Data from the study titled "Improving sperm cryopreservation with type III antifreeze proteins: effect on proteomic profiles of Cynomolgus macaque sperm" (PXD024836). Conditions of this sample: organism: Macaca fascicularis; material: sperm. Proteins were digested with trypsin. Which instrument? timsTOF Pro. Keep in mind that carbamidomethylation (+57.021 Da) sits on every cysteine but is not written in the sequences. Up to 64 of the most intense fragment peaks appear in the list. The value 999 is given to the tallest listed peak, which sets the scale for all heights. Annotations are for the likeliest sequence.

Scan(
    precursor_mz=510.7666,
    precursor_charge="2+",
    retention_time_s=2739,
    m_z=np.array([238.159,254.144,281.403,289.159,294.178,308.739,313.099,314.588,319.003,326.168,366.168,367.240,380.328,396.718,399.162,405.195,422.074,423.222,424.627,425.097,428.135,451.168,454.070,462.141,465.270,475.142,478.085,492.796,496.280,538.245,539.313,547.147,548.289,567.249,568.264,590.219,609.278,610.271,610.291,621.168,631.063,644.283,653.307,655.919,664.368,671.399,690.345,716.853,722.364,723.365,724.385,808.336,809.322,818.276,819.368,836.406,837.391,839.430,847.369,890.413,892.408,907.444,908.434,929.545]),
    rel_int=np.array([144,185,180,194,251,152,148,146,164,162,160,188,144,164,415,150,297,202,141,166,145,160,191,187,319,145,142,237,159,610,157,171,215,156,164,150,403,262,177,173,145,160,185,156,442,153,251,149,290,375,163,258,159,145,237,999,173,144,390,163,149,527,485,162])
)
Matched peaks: y2 +FK 294.178, y3 +E 423.222, y4 +D 538.245, y5 +A 609.278, y6 +L 722.364, y7 +N 836.406, y8 +A 907.444, y8-NH3 890.413
Candidate: IANLADEFK (very high)
Formula: C46H73N11O15; Bonds covered: 7 of 8; Peptide ends: one end was not made by the enzyme